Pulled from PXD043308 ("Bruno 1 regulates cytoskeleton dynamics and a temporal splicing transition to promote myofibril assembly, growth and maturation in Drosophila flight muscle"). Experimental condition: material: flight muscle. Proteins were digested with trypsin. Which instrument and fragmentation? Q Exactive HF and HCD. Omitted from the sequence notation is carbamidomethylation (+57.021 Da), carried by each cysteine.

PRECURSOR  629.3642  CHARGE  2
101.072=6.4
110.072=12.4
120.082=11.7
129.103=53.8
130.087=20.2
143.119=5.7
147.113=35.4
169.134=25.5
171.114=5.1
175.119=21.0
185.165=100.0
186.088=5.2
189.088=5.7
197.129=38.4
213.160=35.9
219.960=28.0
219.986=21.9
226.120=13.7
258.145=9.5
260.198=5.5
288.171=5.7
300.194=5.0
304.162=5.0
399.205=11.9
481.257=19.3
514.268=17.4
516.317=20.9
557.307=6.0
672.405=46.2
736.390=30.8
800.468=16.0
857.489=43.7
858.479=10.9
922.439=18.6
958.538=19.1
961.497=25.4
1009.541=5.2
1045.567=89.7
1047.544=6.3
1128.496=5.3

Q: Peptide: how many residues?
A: 12 residues.

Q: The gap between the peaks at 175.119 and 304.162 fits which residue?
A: They sit 129.043 apart, and that matches glutamate (E) (residue mass 129.043).

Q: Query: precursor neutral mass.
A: 1256.714 Da; that is (m/z − 1.00728) times 2.

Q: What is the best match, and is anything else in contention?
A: VLSTGQGVVLER (confidence 0.99)

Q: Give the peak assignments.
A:
101.07	immonium Q
175.12	y1
185.17	a2
186.09	int. GQ
189.09	int. ST
213.16	b2
300.19	b3
304.16	y2
516.32	y4
672.41	y6
800.47	y7
857.49	y8
958.54	y9
1045.57	y10

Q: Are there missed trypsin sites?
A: Count: 0.

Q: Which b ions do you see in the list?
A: b2 and b3.